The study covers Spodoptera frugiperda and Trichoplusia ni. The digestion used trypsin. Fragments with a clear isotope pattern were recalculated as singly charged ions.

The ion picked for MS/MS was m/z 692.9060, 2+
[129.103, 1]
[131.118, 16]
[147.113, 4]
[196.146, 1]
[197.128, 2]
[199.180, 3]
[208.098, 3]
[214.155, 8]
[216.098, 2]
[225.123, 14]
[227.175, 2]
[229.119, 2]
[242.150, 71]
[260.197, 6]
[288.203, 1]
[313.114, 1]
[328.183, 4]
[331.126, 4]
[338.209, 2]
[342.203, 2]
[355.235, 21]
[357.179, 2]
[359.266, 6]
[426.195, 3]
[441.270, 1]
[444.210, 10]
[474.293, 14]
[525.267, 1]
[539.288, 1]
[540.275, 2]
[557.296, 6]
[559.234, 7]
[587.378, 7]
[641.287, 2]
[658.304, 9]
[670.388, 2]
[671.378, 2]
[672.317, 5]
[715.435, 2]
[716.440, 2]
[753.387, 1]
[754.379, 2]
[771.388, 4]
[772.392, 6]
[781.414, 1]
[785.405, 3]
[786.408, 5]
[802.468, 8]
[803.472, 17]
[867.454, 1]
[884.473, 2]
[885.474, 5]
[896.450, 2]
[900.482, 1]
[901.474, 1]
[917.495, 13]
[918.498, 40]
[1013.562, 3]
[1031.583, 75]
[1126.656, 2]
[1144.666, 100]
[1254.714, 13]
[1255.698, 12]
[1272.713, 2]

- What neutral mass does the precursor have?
  It is 1383.797 Da, since (m/z − 1.00728) × 2 gives that value.

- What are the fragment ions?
  147.11 → y1
260.20 → y2
359.27 → y3
474.29 → y4
587.38 → y5
715.44 → y6
802.47 → y7
917.50 → y8
242.15 → b2
355.24 → b3
129.10 → y1-H2O
1013.56 → y9-NH3
225.12 → b2-NH3
338.21 → b3-NH3
781.41 → b7-NH3
214.16 → a2
313.11 → int DSQ-H2O
331.13 → int DSQ
342.20 → int IID
357.18 → int QID
441.27 → int IDVL
444.21 → int IDSQ

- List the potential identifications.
  IQIIDSQIDVLK, high, 99%